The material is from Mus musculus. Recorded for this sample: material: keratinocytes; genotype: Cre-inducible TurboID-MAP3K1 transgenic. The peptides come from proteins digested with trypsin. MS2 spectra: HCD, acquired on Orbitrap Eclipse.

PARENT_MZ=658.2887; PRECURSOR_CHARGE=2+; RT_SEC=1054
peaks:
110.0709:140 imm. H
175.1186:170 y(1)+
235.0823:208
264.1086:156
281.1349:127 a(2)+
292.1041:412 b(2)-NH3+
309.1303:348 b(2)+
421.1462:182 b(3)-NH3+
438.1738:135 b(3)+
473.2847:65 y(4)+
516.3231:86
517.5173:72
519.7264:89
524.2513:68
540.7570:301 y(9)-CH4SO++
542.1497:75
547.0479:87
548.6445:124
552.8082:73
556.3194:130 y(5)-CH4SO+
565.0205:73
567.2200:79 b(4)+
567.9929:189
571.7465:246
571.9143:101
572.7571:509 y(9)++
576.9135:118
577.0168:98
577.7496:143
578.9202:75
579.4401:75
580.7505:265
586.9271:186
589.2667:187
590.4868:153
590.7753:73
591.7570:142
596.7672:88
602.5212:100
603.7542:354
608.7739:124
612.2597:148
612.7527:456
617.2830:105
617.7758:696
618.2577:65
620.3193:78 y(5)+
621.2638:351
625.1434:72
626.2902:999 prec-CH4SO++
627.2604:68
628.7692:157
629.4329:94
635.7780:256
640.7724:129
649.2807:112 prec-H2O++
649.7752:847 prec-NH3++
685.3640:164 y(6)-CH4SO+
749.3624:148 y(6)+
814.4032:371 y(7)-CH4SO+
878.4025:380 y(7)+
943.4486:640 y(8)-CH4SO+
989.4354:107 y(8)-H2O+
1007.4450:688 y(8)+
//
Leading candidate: [Carbamidomethyl]-NHEEEM[Oxidation]NALR
Match probability: 65%
Lower-ranked matches: NH[Carbamidomethyl]EEEM[Oxidation]NALR, 15%; another sequence or form, 20%
Same sequence; the site is what is uncertain.
Precursor neutral mass: 1314.563 Da